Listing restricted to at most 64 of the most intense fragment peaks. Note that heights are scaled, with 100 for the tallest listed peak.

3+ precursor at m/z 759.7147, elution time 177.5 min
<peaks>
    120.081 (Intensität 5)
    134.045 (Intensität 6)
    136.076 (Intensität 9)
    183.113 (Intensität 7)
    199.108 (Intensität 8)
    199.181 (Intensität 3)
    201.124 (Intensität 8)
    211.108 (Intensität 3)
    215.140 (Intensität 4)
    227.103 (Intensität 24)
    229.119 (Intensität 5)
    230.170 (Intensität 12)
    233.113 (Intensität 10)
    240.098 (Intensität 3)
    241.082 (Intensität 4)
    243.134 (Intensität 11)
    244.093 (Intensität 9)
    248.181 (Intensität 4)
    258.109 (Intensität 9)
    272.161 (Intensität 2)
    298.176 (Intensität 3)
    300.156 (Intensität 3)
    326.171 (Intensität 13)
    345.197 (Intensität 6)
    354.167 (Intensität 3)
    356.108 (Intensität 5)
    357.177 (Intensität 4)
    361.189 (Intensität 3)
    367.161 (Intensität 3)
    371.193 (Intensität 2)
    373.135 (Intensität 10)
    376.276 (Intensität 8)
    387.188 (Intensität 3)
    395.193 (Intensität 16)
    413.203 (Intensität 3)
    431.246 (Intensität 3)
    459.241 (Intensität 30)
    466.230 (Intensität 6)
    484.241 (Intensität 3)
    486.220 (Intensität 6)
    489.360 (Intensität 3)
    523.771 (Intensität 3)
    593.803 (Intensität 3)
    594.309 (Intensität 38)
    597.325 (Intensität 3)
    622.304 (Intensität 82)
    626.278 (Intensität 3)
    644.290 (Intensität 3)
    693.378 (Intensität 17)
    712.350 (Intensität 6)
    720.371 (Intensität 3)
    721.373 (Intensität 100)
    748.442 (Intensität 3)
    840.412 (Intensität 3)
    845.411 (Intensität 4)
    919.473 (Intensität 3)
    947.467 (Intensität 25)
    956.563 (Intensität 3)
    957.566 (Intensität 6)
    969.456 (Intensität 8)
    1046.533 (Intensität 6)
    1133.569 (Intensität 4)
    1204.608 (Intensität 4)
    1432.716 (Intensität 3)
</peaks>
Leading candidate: [TMT6plex]-DNYVPEVSALDQEIIEVD, confident, 99%
Precursor error: -1.8 ppm; Explained intensity: 81%; Source protein: Small ribosomal subunit protein eS17 (RPS17, P08708); Residues: 82-99; Taxon: Homo sapiens; Observed mass: 2276.122 Da
Explained peaks:
- b4, 721.373
- b3, 622.304
- a3, 594.309
- b2, 459.241
- b6, 947.467
- int(PE), 227.103
- a4, 693.378
- int(VPE), 326.171
- tag ion, 230.170
- int(EI), 243.134
- int(DQE), 373.135
- y2, 233.113
- int(QE), 258.109
- immonium Y, 136.076
- int(DQ), 244.093
- int(EV-CO), 201.124
- int(PE-CO), 199.108
- int(LDQE), 486.220
- b1, 345.197
- y1, 134.045
- b7, 1046.533
- int(EV), 229.119
- int(EI-CO), 215.140
- b9, 1204.608
- int(LDQ), 357.177
- b8, 1133.569
- int(PEVS), 413.203
- int(PEVSAL), 597.325
- int(EVSA), 387.188
- a2, 431.246
- int(EV-H2O), 211.108
- a6, 919.473
- int(QE-H2O), 240.098
- int(PEVSA), 484.241
- b11, 1432.716
- int(ALD), 300.156
- int(QEI), 371.193
- int(SAL), 272.161

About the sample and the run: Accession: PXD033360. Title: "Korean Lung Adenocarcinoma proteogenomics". This sample is of Homo sapiens origin. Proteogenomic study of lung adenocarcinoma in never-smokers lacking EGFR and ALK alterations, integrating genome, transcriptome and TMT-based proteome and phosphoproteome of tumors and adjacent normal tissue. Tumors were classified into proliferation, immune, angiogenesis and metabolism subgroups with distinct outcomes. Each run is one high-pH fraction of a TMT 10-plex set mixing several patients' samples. Conditions of this sample: material: lung tissue; clinical group: never-smoker lung adenocarcinoma without EGFR or ALK alteration; extract: tryptic peptides, high-pH reversed-phase fraction, global proteome; fraction: 4. Digestion was done with trypsin. Acquisition: HCD on Q Exactive.